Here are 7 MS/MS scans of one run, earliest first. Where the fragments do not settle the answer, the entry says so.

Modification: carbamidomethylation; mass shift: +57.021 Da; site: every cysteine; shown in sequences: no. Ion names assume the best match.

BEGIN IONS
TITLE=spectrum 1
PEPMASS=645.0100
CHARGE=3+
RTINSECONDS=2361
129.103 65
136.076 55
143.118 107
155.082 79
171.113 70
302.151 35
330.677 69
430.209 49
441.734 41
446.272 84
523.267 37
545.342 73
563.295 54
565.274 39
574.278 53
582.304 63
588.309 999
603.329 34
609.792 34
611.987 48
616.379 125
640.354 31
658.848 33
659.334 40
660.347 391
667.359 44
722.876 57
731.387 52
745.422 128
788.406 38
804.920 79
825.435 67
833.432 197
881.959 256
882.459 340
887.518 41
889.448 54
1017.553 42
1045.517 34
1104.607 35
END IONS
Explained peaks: {"y4": 446.27, "y5": 545.34, "y6": 616.38, "y7": 745.42, "y11": 1104.61, "y12 2+": 603.33, "y13 2+": 667.36, "y14 2+": 731.39, "y15 2+": 804.92, "y16 2+": 833.43, "y17 2+": 881.96, "y17 3+": 588.31, "y18 3+": 611.99, "b2": 171.11, "y13-NH3 2+": 658.85, "y14-NH3 2+": 722.88, "b6-H2O": 582.30, "a2": 143.12, "internal PGF": 302.15, "internal PGFQ": 430.21, "y17 2+ M+1": 882.46}
Candidate peptides:
- VAPGFQQTSGSKEAVASLR [confident, 99%]
Mods: none
Formula: C83H137N25O28
Mass error: +0.9 ppm
Bonds covered: 12 of 18
Neutral mass: 1932.008 Da

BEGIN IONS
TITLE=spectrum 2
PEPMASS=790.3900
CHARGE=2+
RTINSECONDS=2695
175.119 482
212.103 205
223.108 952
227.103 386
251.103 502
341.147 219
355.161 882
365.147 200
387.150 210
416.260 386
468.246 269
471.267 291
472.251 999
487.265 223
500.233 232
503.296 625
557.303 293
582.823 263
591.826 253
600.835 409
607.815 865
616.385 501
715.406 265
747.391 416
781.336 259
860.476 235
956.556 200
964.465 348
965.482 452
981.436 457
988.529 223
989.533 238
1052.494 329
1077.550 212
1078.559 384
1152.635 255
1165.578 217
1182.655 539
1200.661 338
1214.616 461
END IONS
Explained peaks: {"y1": 175.12, "y4": 416.26, "y5": 503.30, "y6": 616.39, "y9": 989.53, "b2": 251.10, "b3": 365.15, "a2": 223.11, "internal NPE": 341.15}
Candidate peptides:
- SYNPEQ[Deamidated]IMLSAAVR [probable, 90%]
Mods: deamidation on Q6
Formula: C68H110N18O23S
Mass error: -3.6 ppm
Bonds covered: 7 of 13
Neutral mass: 1578.765 Da

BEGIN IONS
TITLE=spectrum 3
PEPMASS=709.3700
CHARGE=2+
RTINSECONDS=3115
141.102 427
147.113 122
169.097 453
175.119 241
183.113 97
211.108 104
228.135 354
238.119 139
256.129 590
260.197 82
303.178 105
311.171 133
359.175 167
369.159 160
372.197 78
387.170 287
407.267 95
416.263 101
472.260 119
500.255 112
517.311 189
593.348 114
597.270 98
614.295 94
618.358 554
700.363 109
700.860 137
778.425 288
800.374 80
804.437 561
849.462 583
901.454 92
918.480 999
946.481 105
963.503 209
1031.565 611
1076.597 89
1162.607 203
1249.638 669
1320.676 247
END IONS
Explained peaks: {"y1": 175.12, "y2": 303.18, "y3": 416.26, "y4": 517.31, "y5": 618.36, "y6": 804.44, "y7": 918.48, "y8": 1031.57, "y9": 1162.61, "y10": 1249.64, "y11": 1320.68, "b2": 169.10, "b3": 256.13, "b4": 387.17, "b5": 500.26, "b6": 614.30, "b7": 800.37, "y7-NH3": 901.45, "b3-H2O": 238.12, "b4-H2O": 369.16, "b6-NH3": 597.27, "a2": 141.10, "a3": 228.14, "a4": 359.18, "a5": 472.26, "precursor-H2O 2+": 700.36, "precursor-NH3 2+": 700.86}
Candidate peptides:
- PASMLNWTTLQR [confident, 99%]
Mods: none
Formula: C62H100N18O18S
Mass error: +5.0 ppm
Bonds covered: 11 of 11
Neutral mass: 1416.725 Da

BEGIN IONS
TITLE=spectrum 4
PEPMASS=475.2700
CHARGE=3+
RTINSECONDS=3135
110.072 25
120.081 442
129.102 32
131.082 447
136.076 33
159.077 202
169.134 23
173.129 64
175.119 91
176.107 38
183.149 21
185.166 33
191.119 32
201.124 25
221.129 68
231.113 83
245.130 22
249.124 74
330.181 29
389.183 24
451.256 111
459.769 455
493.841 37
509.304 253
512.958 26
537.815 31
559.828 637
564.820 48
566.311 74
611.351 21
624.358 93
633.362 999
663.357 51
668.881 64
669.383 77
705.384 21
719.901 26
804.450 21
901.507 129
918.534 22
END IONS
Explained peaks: {"y1": 175.12, "y4": 566.31, "y7": 918.53, "y7 2+": 459.77, "y8 2+": 509.30, "y9 2+": 559.83, "y10 2+": 633.36, "y11 2+": 668.88, "b2": 159.08, "y5-NH3": 705.38, "y6-NH3": 804.45, "y7-NH3": 901.51, "y7-NH3 2+": 451.26, "y10-H2O 2+": 624.36, "b4-H2O": 389.18, "a2": 131.08, "internal TV-CO": 173.13, "internal TV": 201.12, "internal FT-CO": 221.13, "internal FT-H2O": 231.11, "internal PF": 245.13, "internal FT": 249.12, "immonium F": 120.08, "y11 2+ M+1": 669.38}
Candidate peptides:
- SAFTVPVRPFFR [confident, 99%]
Mods: none
Formula: C69H102N18O15
Mass error: +7.7 ppm
Bonds covered: 7 of 11
Neutral mass: 1422.788 Da

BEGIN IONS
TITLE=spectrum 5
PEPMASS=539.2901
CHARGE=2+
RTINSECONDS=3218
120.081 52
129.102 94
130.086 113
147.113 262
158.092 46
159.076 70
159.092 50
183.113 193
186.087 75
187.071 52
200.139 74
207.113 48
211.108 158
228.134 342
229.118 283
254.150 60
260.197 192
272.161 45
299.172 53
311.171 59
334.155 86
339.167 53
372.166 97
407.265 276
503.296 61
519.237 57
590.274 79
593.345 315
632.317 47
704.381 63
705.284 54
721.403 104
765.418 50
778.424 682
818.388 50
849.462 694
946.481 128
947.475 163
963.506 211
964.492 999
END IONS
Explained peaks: {"y1": 147.11, "y2": 260.20, "y3": 407.27, "y4": 593.35, "y5": 721.40, "y6": 778.42, "y7": 849.46, "y8": 963.51, "b2": 228.13, "b3": 299.17, "y1-H2O": 129.10, "y1-NH3": 130.09, "y5-NH3": 704.38, "y8-NH3": 946.48, "b2-NH3": 211.11, "b4-NH3": 339.17, "a2": 200.14, "internal NA-CO": 158.09, "internal NA": 186.09, "internal WF": 334.16, "internal GQW": 372.17, "internal GQWF": 519.24, "immonium F": 120.08, "immonium W": 159.09}
Candidate peptides:
- LNAGQWFLK isolated at M+1 [possible, 60%]
- LN[Deamidated]AGQWFLK [unlikely, 30%]
The 1 Da shift has two readings: isotope or deamidation.
Neutral mass: 1076.566 Da (M+1 peak)

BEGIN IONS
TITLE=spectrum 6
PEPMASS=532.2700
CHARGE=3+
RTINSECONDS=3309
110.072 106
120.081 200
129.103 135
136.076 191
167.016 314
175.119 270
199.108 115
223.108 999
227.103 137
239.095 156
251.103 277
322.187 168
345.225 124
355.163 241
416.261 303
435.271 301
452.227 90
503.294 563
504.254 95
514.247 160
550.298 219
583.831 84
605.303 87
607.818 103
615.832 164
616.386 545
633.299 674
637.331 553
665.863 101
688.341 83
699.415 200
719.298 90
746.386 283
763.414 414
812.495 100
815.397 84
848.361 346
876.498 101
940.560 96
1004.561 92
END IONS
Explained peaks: {"y1": 175.12, "y3": 345.23, "y4": 416.26, "y5": 503.29, "y7": 763.41, "y8": 876.50, "y9": 1004.56, "y11 2+": 615.83, "b2": 251.10, "b6": 719.30, "y7-CH4SO": 699.42, "y7-NH3": 746.39, "y8-CH4SO": 812.50, "y9-CH4SO": 940.56, "y11-CH4SO 2+": 583.83, "a2": 223.11, "internal PE-CO": 199.11, "internal PE": 227.10, "internal PEQ": 355.16, "immonium Y": 136.08}
Candidate peptides:
- SYNPEQIM[Oxidation]LSAAVR [confident, 99%]
Mods: oxidation on M8
Formula: C68H111N19O23S
Mass error: +3.8 ppm
Bonds covered: 9 of 13
Neutral mass: 1593.788 Da

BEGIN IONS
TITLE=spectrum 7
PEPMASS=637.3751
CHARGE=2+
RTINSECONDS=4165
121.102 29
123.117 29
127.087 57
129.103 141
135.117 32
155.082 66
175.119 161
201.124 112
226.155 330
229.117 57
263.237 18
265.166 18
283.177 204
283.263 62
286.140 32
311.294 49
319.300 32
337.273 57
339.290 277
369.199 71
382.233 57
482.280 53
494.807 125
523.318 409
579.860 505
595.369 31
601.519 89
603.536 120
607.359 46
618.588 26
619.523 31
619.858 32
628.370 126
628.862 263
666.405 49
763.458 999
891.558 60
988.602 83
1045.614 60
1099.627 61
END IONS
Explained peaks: {"y1": 175.12, "y3": 369.20, "y4": 482.28, "y5": 595.37, "y6": 666.41, "y7": 763.46, "y7 2+": 382.23, "y8": 891.56, "y9": 988.60, "y9 2+": 494.81, "y10 2+": 523.32, "y11 2+": 579.86, "b2": 229.12, "b3": 286.14, "b11": 1099.63, "a2": 201.12, "precursor-H2O 2+": 628.37, "precursor-NH3 2+": 628.86, "internal GP-CO": 127.09, "internal GP": 155.08, "internal PK": 226.16, "internal GPK": 283.18}
Candidate peptides:
- DLGPKPALIGHR [confident, 99%]
Mods: none
Formula: C57H96N18O15
Mass error: +4.2 ppm
Bonds covered: 10 of 11
Neutral mass: 1272.736 Da

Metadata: The origin of the sample is Homo sapiens. The proteins underwent trypsin digestion. Ion dissociation was performed by HCD.